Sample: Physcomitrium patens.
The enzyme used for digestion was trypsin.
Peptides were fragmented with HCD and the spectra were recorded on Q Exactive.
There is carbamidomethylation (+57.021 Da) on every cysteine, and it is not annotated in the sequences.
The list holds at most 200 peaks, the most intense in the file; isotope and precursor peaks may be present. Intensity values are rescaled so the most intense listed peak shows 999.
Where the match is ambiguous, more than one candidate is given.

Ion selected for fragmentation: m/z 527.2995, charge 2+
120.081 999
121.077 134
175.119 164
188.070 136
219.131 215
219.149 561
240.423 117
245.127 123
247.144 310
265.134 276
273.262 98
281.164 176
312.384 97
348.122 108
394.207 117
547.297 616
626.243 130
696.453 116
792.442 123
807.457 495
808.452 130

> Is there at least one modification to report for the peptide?
Negative.

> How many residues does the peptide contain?
8 amino acid residues.

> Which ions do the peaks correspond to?
120.081: Imm-F; 547.297: y4; 219.149: a2; 807.457: y6; 247.144: b2; 175.119: y1; 245.127: int PF

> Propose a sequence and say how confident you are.
FVFLPFQR
Assignment confidence: 99%

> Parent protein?
Photosystem I reaction center subunit V, chloroplastic (LOC112286277, A9SH79), residues 89 to 96; the same sequence is also encoded elsewhere (other genes: 2).

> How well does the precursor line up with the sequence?
By calculation the m/z is 527.2976, which means an error of +3.5 ppm.